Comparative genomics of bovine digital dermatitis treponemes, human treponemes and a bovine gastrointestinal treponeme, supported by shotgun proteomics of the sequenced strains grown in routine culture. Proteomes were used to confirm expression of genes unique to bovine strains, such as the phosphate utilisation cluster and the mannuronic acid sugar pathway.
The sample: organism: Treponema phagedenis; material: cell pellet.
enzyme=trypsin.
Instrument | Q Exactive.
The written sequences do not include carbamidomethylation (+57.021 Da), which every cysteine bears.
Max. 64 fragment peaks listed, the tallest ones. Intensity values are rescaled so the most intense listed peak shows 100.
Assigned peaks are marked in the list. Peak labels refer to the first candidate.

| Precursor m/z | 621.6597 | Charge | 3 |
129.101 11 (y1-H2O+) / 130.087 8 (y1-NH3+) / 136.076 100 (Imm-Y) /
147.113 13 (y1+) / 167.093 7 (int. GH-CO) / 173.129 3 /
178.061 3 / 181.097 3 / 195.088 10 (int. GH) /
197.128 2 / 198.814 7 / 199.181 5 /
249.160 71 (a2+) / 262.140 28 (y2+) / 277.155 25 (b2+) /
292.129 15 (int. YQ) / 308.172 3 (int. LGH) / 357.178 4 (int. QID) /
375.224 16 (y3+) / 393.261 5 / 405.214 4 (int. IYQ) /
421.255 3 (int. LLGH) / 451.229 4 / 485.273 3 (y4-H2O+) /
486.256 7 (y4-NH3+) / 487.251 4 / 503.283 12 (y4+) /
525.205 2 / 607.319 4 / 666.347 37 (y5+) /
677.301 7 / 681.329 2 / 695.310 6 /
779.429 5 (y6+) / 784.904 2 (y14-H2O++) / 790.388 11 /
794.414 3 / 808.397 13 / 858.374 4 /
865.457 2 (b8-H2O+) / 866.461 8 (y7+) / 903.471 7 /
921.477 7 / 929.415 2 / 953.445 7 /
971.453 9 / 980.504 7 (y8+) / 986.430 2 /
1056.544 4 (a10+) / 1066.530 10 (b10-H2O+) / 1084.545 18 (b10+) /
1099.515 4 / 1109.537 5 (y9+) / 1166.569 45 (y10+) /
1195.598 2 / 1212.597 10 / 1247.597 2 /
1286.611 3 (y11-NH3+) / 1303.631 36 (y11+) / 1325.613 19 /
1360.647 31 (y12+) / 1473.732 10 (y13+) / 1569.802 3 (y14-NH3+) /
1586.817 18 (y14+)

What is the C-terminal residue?
It is lysine (K).

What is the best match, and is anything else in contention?
LYLLGHGENSIYQIDK
P(correct): 0.99

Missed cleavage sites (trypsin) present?
No, none.

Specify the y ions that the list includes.
y1, y2, y3, y4, y5, y6, y7, y8, y9, y10, y11, y12, y13 and y14.

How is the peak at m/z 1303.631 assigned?
Ion: y11+. m/z: 1303.631. Corresponds to the last 11 residues (HGENSIYQIDK), charge 1+.

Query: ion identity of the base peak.
m/z 136.076 is due to Imm-Y, that is, the immonium ion of tyrosine.